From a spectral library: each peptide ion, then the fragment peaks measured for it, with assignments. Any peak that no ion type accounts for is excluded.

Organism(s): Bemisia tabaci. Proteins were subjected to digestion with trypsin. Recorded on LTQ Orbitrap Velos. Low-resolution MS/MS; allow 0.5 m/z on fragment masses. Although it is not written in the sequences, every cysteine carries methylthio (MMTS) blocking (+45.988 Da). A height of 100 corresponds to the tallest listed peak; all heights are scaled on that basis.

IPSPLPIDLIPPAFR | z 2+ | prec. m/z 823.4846
280.21	3	b3-H2O
508.33	9	b5
569.75	16	y10++
587.35	100	y5
588.35	27	y5 isotope
605.34	3	b6
675.14	16	y12++
700.44	15	y6
701.48	7	y6 isotope
709.63	11	y13-H2O++
718.58	20	y13++ or b7
767.11	44	y14++
813.49	28	y7
833.33	10	b8
834.53	4	b8 isotope
928.49	22	y8
929.49	8	y8 isotope
946.45	8	b9
947.52	5	b9 isotope
1059.48	28	b10
1060.49	11	b10 isotope
1138.55	66	y10
1139.56	35	y10 isotope
1348.62	15	y12
1349.62	8	y12 isotope
1435.61	11	y13
1436.62	8	y13 isotope
Estimated probability: 99%

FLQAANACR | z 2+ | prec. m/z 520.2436
175.18	2	y1
233.34	24	a2
261.33	21	b2
290.60	3	y5++
390.48	46	y7++
446.63	9	y8++
460.36	19	b4
461.45	3	b4 isotope
509.21	31	y4
511.58	26	precursor-H2O++
531.28	7	b5
580.24	45	y5
581.24	4	y5 isotope
628.34	4	b6-NH3
634.30	2	y6-NH3
645.35	4	b6
651.29	89	y6
652.28	8	y6 isotope
699.36	4	b7-NH3
700.42	1	b7-NH3 isotope
716.36	6	b7
717.36	1	b7 isotope
762.33	5	y7-NH3
763.44	1	y7-NH3 isotope
779.31	100	y7
780.29	12	y7 isotope
865.34	2	b8
892.36	3	y8
Estimated probability: 99%

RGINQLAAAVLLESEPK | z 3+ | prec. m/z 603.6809
244.28	15	y2
413.07	9	b8++
448.48	25	b9++
460.31	14	y4
461.42	3	y4 isotope
497.89	54	b10++
554.35	48	b11++
569.22	3	b5
589.28	33	y5
611.07	10	b12++
675.46	39	b13++
682.50	4	b6
684.74	38	y13++
702.35	34	y6
703.41	7	y6 isotope
709.89	9	b14-H2O++
719.05	100	b14++
753.40	4	b7
774.53	42	b15-H2O++
783.56	34	b15++
815.43	21	y7
816.42	3	y7 isotope
824.38	4	b8
827.33	24	y16++
895.41	12	b9
896.46	6	b9 isotope
914.46	9	y8
985.53	4	y9
994.45	10	b10
995.49	5	b10 isotope
1107.60	4	b11
Estimated probability: 99%

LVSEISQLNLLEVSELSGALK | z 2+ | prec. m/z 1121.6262
804.34	9	y8
870.90	11	b8
871.83	7	b8 isotope
903.78	35	y9
904.80	17	y9 isotope
966.77	3	b9-H2O
967.74	4	b9-NH3
984.78	6	b9
985.75	4	b9 isotope
1014.78	4	y10-H2O
1032.87	94	y10
1033.75	31	y10 isotope
1080.80	7	b10-NH3
1081.77	4	b10-NH3 isotope
1097.75	19	b10
1098.74	13	b10 isotope
1145.81	66	y11
1146.73	30	y11 isotope
1192.66	5	b11-H2O
1193.79	8	b11-NH3
1194.80	5	b11-NH3 isotope
1210.81	13	b11
1211.75	11	b11 isotope
1258.75	22	y12
1259.74	15	y12 isotope
1321.85	3	b12-H2O
1322.82	5	b12-NH3
1323.78	3	b12-NH3 isotope
1339.72	9	b12
1340.76	8	b12 isotope
1355.81	4	y13-NH3
1356.79	3	y13-NH3 isotope
1373.00	100	y13
1373.93	75	y13 isotope
1438.73	15	b13
1439.73	13	b13 isotope
1485.81	31	y14
1486.74	27	y14 isotope
1613.81	9	y15
1614.78	10	y15 isotope
1700.84	29	y16
1701.78	29	y16 isotope
Estimated probability: 99%